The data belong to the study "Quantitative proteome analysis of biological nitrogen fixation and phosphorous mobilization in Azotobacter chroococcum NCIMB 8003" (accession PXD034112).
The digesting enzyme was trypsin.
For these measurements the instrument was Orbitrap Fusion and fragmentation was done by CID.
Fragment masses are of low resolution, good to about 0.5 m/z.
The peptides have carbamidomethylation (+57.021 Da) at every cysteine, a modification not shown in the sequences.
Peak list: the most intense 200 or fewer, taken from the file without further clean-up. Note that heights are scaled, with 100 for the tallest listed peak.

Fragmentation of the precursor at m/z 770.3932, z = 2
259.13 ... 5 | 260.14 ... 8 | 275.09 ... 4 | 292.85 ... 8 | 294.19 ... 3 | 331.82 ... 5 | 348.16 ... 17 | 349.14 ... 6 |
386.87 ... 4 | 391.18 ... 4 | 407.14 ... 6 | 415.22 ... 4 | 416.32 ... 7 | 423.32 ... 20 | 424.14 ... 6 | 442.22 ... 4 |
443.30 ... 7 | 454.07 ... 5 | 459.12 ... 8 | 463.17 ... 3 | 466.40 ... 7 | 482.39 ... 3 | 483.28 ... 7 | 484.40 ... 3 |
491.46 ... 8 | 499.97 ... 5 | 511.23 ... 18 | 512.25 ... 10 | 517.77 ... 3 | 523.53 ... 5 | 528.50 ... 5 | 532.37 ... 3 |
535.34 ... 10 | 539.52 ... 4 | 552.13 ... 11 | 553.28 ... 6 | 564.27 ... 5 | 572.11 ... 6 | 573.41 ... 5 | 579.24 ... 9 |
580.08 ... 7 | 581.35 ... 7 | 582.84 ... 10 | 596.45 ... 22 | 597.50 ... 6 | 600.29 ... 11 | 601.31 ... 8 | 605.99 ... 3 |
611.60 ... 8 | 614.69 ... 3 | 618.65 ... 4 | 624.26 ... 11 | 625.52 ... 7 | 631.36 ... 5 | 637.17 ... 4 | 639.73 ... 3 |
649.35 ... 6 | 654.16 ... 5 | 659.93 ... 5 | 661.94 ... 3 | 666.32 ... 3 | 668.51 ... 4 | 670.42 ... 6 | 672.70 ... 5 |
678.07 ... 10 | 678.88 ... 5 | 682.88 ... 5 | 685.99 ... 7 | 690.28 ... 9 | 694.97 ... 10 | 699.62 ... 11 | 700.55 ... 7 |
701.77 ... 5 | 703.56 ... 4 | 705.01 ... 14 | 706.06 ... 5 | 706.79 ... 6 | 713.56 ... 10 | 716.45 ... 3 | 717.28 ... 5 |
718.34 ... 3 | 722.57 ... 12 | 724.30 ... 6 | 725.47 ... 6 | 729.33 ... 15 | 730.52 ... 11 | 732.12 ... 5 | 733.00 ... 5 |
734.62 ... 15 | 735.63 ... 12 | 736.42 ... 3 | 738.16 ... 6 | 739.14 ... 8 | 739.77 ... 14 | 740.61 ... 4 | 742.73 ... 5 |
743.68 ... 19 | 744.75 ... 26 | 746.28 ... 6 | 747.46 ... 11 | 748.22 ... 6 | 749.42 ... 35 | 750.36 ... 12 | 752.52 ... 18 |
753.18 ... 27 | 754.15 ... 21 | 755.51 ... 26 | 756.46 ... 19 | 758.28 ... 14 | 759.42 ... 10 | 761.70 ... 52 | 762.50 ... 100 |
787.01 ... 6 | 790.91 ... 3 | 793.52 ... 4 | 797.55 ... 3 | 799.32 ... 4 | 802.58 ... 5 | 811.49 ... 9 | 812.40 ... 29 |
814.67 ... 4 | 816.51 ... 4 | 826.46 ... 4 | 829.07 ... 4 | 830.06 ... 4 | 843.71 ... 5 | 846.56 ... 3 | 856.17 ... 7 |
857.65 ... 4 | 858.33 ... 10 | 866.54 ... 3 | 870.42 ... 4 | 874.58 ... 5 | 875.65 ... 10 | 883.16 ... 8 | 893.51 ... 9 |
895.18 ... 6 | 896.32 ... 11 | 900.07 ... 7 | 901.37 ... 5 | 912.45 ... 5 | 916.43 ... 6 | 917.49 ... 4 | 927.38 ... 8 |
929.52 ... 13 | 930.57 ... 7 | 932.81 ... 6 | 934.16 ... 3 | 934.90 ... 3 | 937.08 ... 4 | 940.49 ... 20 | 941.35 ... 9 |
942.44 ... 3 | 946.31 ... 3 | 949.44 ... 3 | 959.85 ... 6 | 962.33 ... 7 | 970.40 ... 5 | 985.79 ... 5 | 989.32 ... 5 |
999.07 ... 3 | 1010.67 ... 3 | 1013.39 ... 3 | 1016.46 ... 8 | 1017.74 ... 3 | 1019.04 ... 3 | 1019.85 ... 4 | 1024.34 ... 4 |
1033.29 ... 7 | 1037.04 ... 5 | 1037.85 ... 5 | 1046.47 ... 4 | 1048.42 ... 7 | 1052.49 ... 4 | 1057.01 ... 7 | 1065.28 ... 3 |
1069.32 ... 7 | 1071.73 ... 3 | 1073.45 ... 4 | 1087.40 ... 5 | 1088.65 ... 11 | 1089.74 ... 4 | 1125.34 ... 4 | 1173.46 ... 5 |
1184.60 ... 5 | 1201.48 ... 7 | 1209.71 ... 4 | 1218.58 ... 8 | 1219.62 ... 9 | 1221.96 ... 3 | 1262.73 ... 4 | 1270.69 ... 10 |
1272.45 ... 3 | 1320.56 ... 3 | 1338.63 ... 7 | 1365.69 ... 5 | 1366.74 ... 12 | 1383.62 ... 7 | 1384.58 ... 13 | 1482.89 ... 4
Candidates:
1) RISNEESISAMFR 0.90
Mods: none
Theoretical neutral mass: 1538.7511 Da
Precursor mass error: +13.4 ppm
Matched intensity: 13%
Observed mass: 1538.772 Da
Residues the ladder does not order: R1-I2, S3-E5, A10-M11, F12-R13
Peaks accounted for:
* 443.30 = a4
* 535.34 = y9++ or b10-H2O++
* 600.29 = b5
* 729.33 = b6
* 761.70 = p-H2O++
* 811.49 = y7
* 816.51 = b7
* 912.45 = b8-NH3
* 929.52 = b8
* 930.57 = b8 13C
* 940.49 = y8
* 941.35 = y8 13C
* 1016.46 = b9
* 1218.58 = b11
* 1270.69 = y11
* 1366.74 = y12-NH3